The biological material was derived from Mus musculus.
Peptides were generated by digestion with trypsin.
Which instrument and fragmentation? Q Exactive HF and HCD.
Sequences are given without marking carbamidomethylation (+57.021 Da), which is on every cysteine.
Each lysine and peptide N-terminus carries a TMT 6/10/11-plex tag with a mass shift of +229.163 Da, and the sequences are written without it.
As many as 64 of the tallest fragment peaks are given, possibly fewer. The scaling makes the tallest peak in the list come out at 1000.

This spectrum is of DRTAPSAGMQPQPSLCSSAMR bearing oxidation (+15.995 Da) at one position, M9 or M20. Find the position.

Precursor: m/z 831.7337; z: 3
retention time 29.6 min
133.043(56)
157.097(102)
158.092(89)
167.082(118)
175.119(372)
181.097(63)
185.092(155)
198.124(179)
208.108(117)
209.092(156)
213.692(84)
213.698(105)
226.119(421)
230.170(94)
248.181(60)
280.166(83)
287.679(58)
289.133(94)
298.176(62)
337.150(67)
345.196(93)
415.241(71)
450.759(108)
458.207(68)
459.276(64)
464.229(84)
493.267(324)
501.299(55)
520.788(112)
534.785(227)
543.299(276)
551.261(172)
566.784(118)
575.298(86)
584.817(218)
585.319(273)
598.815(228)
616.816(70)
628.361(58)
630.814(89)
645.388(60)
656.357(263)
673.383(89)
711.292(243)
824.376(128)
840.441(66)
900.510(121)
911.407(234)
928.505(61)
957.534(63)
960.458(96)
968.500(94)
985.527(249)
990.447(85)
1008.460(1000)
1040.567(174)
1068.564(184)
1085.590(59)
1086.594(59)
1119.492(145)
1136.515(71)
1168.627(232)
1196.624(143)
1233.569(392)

The modification resides on M9; written in full, DRTAPSAGM[Oxidation]QPQPSLCSSAMR. The evidence from y6+ at 711.292, y9+ at 1008.460 and y11+ at 1233.569 fits M9 and not M20.

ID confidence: 99%
Annotation: imm(C(cam)) 133.043; int PS-CO 157.097; y1-NH3+ 158.092; int PS-H2O 167.082; y1+ 175.119; int PS 185.092; int QP-CO 198.124; int QP 226.119; intact tag 230.170; int PSL-H2O 280.166; y2-NH3+ 289.133; int PSL 298.176; b1+ 345.196; int PSLC 458.207; y4+ 464.229; b8++ 493.267; b2+ 501.299; y5+ 551.261; b9++ 566.784; b3-NH3+ 585.319; b10++ 630.814; a4+ 645.388; b4-NH3+ 656.357; b4+ 673.383; y6+ 711.292; y7+ 824.376; b6-NH3+ 840.441; a7+ 900.510; y8+ 911.407; b7+ 928.505; a8+ 957.534; b8-NH3+ 968.500; b8+ 985.527; y9-H2O+ 990.447; y9+ 1008.460; b9-CH4SO+ 1068.564; y10-NH3+ 1119.492; y10+ 1136.515; b10-CH4SO+ 1196.624; y11+ 1233.569